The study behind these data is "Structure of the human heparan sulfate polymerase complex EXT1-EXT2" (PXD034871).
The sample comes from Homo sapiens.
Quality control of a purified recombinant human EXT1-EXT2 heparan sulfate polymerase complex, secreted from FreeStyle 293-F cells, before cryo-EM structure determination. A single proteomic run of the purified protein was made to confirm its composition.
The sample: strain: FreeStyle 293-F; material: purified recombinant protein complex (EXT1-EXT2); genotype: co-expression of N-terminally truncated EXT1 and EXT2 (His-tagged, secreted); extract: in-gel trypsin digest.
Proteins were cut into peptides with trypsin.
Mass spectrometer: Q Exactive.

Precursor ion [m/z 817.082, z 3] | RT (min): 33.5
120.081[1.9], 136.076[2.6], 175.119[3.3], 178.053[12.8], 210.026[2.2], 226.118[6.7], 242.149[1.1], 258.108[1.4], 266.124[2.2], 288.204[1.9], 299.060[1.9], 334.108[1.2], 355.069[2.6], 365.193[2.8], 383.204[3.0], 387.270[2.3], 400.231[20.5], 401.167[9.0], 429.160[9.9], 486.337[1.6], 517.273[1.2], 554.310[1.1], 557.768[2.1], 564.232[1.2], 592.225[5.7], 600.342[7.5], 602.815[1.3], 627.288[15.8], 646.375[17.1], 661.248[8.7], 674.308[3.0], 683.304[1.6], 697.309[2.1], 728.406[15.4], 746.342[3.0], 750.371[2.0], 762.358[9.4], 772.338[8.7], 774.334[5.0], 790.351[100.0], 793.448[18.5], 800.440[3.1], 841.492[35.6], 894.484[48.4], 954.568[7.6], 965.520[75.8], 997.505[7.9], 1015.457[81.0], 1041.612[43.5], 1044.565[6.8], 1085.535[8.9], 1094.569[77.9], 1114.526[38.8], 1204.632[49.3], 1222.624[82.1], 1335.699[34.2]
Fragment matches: y1 at 175.119; y2 at 288.204; y3 at 387.270; y4 at 486.337; y5 at 646.375; y6 at 793.448; y7 at 894.484; y8 at 965.520; y9 at 1094.569; y10 at 1222.624; y11 at 1335.699; b2 at 266.124; b3 at 365.193; b5 at 627.288; b6 at 790.351; b8 at 1015.457; b9 at 1114.526; b9++ at 557.768; y10-H2O at 1204.632; y10-H2O++ at 602.815; b6-H2O at 772.338; a6 at 762.358; int. PQ at 226.118; int. LQ at 242.149; int. QE at 258.108; F immonium at 120.081; Y immonium at 136.076
Sequence: HQVFDYPQVLQEATFC[+57.0215]VVLR
Estimated confidence: confident
Could also be: -
Mods: carbamidomethylation on C16; Monoisotopic mass: 2448.2260 Da; Protein match: Exostosin-2 (EXT2, Q93063); Protein positions: 303-322; Protein's organism: Homo sapiens; Measured neutral mass: 2448.224 Da